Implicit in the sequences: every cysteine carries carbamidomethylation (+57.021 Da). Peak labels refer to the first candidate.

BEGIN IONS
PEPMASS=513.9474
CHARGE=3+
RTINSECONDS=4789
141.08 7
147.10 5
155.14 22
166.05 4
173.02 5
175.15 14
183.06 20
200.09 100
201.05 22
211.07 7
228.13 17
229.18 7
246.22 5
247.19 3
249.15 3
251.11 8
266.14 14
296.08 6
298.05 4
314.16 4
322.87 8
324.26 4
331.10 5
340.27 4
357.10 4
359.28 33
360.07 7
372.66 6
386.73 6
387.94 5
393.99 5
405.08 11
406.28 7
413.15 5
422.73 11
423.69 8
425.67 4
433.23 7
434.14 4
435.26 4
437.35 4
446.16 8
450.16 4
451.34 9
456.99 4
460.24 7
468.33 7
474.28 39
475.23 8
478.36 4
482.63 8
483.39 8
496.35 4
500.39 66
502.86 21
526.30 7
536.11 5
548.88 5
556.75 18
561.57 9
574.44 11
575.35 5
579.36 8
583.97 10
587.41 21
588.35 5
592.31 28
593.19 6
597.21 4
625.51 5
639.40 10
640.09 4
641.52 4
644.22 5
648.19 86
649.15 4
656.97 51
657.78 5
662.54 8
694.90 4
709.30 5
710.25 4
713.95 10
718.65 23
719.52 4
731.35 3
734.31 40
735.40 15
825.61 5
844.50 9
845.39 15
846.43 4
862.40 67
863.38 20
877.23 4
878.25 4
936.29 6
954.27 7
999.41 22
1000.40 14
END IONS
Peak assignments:
175.15 y1 +R
246.22 y2 +A
359.28 y3 +L
474.28 y4 +D
587.41 y5 +I
734.31 y6 +F
862.40 y7 +Q
999.41 y8 +H
500.39 y8^2
556.75 y9^2 +L
592.31 y10^2 +A
656.97 y11^2 +E
228.13 b2 +NL
357.10 b3 +E
648.19 b11^2
844.50 y7-18
422.73 y7-18^2
211.07 b2-17
200.09 a2
475.23 y4 iso1
588.35 y5 iso1
735.40 y6 iso1
863.38 y7 iso1
1000.40 y8 iso1
Candidate sequences:
1. NLEALHQFIDLAR (99%)
Formula: C69H110N20O20
Calculated monoisotopic mass: 1538.8205 Da
Protein: Ppx/GppA phosphatase family protein (HMPREF0389_00580, D6GSM2)
Position in protein: 55-67
Species: Filifactor alocis
Measured neutral mass: 1538.820 Da
Residues whose order the peaks leave open: N1-L2

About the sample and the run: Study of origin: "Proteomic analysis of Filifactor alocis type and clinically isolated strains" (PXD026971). Source organism: Filifactor alocis. The proteins were cleaved with trypsin. These are HCD spectra acquired on Orbitrap Fusion. The fragment scans are low resolution (about ±0.5 m/z).